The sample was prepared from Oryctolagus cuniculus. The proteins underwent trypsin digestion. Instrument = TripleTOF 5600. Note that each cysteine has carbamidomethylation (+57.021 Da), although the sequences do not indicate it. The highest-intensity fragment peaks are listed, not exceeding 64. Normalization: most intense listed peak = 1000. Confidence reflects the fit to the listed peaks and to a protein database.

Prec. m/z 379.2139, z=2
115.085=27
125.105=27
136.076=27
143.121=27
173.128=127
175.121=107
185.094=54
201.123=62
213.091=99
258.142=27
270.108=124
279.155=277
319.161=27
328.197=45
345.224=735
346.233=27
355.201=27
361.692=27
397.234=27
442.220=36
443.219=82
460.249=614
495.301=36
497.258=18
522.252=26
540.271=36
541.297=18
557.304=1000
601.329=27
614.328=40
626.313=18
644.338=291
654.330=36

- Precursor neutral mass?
  The m/z less the proton mass (1.00728), all multiplied by 2, is 756.413 Da.

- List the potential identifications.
  LSPDGLR (prob. 99%)

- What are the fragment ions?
  175.121 is y1+ | 345.224 is y3+ | 460.249 is y4+ | 557.304 is y5+ | 279.155 is y5++ | 644.338 is y6+ | 201.123 is b2+ | 328.197 is y3-NH3+ | 173.128 is a2+ | 185.094 is SP internal | 270.108 is PDG internal

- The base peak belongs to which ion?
  The peak at m/z 557.304 is the ion y5+, which here means the last 5 residues (PDGLR), charge 1+.

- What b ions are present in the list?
  b2.

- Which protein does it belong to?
  Epididymal protein 13 (EDDM13, A0A5F9DRG6), residues 48 to 54.